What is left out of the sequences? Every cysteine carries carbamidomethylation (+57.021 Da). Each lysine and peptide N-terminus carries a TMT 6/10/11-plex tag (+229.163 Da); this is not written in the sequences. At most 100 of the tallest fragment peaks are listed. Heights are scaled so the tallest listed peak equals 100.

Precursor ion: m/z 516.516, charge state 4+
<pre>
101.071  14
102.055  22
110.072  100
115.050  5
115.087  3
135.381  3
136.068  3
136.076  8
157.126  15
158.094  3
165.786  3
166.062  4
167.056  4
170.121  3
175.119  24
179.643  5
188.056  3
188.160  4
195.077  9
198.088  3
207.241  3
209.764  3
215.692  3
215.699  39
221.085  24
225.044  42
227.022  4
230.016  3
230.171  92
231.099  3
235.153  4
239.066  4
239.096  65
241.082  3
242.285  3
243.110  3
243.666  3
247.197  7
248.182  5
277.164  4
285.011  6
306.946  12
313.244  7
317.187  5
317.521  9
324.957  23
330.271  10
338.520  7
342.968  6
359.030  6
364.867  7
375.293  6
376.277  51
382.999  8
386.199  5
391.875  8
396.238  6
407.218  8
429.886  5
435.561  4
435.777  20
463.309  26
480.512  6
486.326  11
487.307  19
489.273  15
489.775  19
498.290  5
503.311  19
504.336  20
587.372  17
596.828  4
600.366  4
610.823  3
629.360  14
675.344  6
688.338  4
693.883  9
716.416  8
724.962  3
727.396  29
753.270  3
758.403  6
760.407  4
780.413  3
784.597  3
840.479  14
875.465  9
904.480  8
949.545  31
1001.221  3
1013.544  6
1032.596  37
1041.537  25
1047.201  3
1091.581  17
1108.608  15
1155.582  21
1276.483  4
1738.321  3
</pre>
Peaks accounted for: 376.277 y1 +K, 504.336 y2 +Q, 780.413 y4 +EM[Oxidation], 904.480 b5, 1041.537 b6 +H, 1155.582 b7 +N, 486.326 y2-H2O, 487.307 y2-NH3, 587.372 y3-CH4SO, 716.416 y4-CH4SO, 727.396 b4-CH4SO, 840.479 b5-CH4SO, 1091.581 b7-CH4SO, 1013.544 a6, 101.071 imm(Q), 102.055 imm(E), 110.072 imm(H), 230.171 cleaved tag
Best candidate: RM[Oxidation]EELHNQEM[Oxidation]QK 98%
PTMs: oxidation on M2 and oxidation on M10 | Chemical formula: C79[13C]8H145N23[15N]2O28S2 | Monoisotopic mass: 2062.0341 Da | Share of listed intensity explained: 39% | Cleavages seen: 6 of 11 | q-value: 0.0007 | Protein match: Splicing factor, proline- and glutamine-rich (SFPQ, P23246) | Location: 548-559 | Measured neutral mass: 2062.035 Da | Stretches of unproven order: R1-L5, E9-M10

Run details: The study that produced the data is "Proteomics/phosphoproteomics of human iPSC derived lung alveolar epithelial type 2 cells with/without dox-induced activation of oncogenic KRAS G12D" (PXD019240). The sample was obtained from Homo sapiens. The sample: strain: iPSC line with NKX2-1 GFP and SFTPC tdTomato reporters; material: iPSC-derived alveolar epithelial type 2 cells; genotype: doxycycline-inducible KRAS G12D in AAVS1; extract: whole proteome; tmt mix: doxycycline vs vehicle. The peptides come from proteins digested with trypsin. Which instrument? Q Exactive HF-X. Where isotope peaks gave a fragment's charge, it was converted to its singly charged m/z.